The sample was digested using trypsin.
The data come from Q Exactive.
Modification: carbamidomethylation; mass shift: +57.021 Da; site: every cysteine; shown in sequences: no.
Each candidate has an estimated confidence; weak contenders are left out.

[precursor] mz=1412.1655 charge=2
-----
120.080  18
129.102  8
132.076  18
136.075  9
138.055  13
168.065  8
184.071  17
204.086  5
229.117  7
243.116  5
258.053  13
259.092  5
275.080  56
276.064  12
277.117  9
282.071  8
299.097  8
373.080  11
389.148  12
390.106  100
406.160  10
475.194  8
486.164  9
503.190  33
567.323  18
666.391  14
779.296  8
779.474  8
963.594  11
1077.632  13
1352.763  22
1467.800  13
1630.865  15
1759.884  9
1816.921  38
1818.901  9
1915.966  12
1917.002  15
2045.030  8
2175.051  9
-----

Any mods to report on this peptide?
No.

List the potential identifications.
NCDLFEEVGEYDFQNALIVRYTK
Probability correct: 99%
Other contenders: none

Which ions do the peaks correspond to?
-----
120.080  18 imm. F
129.102  8 y_1-18
132.076  18 ?
136.075  9 imm. Y
138.055  13 ?
168.065  8 ?
184.071  17 ?
204.086  5 ?
229.117  7 int. DL
243.116  5 ?
258.053  13 b_2-17
259.092  5 int. EE
275.080  56 b_2
276.064  12 int. CD
277.117  9 int. FE
282.071  8 ?
299.097  8 ?
373.080  11 b_3-17
389.148  12 int. CDL
390.106  100 b_3
406.160  10 int. FEE
475.194  8 a_4
486.164  9 b_4-17
503.190  33 b_4
567.323  18 y_4
666.391  14 y_5
779.296  8 b_6
779.474  8 y_6
963.594  11 y_8
1077.632  13 y_9
1352.763  22 y_11
1467.800  13 y_12
1630.865  15 y_13
1759.884  9 y_14
1816.921  38 y_15
1818.901  9 ?
1915.966  12 ?
1917.002  15 ?
2045.030  8 y_17
2175.051  9 ?
-----

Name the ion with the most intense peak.
You are looking at b_3 at m/z 390.106, which corresponds to the first 3 residues (NCD), charge 1+.

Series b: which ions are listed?
b2, b3, b4 and b6.